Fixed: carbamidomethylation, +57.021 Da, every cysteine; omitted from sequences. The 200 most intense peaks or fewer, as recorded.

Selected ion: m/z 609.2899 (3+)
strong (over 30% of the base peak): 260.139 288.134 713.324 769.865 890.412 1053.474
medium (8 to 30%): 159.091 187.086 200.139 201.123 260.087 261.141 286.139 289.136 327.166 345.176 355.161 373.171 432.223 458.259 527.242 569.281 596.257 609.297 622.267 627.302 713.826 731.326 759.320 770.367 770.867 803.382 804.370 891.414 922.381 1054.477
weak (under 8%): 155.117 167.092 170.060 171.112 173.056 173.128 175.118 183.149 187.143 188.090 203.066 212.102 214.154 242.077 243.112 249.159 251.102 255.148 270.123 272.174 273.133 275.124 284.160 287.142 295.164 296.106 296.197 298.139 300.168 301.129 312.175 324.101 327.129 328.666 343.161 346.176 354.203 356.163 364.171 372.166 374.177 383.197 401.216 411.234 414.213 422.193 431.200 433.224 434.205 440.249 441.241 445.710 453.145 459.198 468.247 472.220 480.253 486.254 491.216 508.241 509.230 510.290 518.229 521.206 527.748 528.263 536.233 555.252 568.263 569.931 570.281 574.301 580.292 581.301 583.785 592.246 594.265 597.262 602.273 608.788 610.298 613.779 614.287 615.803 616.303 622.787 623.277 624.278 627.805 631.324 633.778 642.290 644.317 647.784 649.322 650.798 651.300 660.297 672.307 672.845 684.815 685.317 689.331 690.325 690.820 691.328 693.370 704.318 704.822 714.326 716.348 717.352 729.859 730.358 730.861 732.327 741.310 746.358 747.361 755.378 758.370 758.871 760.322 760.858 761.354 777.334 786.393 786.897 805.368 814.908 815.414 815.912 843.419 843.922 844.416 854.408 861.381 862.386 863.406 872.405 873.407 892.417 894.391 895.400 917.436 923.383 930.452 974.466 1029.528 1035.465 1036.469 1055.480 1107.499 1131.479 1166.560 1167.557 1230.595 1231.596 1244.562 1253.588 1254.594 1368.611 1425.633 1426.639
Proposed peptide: TWLGDSIYSSFHHYL 0.99
PTMs: none
Formula: C87H116N20O24
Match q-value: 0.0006
Observed mass: 1824.848 Da
Peptide ends: one end was not made by the enzyme
Stretches of unproven order: T1-W2, Y14-L15
Annotated peaks: immonium W = 159.09; internal-LG = 171.11; internal-GD = 173.06; internal-SI-CO = 173.13; internal-SI = 201.12; internal-DS = 203.07; internal-GDS-H2O = 242.08; internal-YS = 251.10; internal-GDS = 260.09; a2 = 260.14; a2+i = 261.14; b2-H2O = 270.12; internal-WL-CO = 272.17; internal-HY-CO = 273.13; internal-HH = 275.12; internal-LGD = 286.14; internal-LGD+i = 287.14; b2 = 288.13; b2+i = 289.14; y2 = 295.16; internal-WL = 300.17; internal-HY = 301.13; internal-SFH = 372.17; internal-LGDS = 373.17; internal-LGDS+i = 374.18; b3 = 401.22; y3-H2O = 414.21; internal-FHH = 422.19; y3 = 432.22; y3+i = 433.22; y7^2 = 445.71; internal-SSFH = 459.20; internal-WLGD = 472.22; y8^2 = 527.24; y8^2+i = 527.75; b5-H2O = 555.25; y4 = 569.28; y4+i = 570.28; y9^2 = 583.79; y10^2 = 627.30; y10^2+i = 627.81; b6-H2O = 642.29; b6 = 660.30; y11^2 = 684.82; y11^2+i = 685.32; y12-H2O^2 = 704.32; y12-H2O^2+i = 704.82; y12^2 = 713.32; y12^2+i = 713.83; y12^2+2i = 714.33; y5 = 716.35; y5+i = 717.35; b7-H2O = 755.38; y13-H2O^2 = 760.86; y13-H2O^2+i = 761.35; y13^2 = 769.87; y13^2+i = 770.37; y13^2+2i = 770.87; y6 = 803.38; y7-H2O = 872.41; y7-H2O+i = 873.41; y7 = 890.41; y7+i = 891.41; y7+2i = 892.42; y8-H2O = 1035.47; y8-H2O+i = 1036.47; y8 = 1053.47; y8+i = 1054.48; y8+2i = 1055.48; y9 = 1166.56; y9+i = 1167.56; y10 = 1253.59; y10+i = 1254.59; y11 = 1368.61; y12 = 1425.63; y12+i = 1426.64

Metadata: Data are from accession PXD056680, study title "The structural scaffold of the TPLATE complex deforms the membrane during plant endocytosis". The sample was sourced from Arabidopsis thaliana. Protein digestion was performed with trypsin.